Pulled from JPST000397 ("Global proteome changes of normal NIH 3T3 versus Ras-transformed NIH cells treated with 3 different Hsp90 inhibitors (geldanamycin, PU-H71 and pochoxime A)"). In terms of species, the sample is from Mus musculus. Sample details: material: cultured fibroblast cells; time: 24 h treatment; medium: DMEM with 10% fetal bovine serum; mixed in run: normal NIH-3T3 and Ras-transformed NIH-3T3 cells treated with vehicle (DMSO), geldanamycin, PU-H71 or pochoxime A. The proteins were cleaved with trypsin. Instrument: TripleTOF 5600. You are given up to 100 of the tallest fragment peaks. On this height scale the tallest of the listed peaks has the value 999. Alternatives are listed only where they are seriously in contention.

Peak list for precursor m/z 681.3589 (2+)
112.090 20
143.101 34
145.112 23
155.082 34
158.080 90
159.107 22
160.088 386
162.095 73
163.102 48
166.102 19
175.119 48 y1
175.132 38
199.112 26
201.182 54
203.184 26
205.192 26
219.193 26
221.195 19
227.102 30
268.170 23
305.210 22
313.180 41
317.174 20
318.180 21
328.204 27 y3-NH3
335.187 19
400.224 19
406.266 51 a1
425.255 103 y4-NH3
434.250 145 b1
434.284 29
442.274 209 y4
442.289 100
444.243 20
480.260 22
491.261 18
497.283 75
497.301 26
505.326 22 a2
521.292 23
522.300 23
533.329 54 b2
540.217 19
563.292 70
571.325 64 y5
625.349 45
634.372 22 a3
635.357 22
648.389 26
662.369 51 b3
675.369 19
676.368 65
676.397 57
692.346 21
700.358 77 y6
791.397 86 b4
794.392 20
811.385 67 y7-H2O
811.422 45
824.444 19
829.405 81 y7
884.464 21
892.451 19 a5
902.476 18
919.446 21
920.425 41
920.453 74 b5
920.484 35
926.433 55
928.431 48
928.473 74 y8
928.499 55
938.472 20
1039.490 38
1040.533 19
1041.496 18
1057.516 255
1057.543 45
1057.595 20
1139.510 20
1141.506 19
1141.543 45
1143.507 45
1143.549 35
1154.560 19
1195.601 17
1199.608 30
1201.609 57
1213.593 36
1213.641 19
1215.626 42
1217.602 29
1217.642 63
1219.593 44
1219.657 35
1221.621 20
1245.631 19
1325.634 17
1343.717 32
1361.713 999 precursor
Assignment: [iTRAQ8plex]-EVEEEPGLR - 99%
Theoretical neutral mass: 1360.7141 Da
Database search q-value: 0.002
Protein: Hypoxia up-regulated protein 1 (Hyou1, Q9JKR6)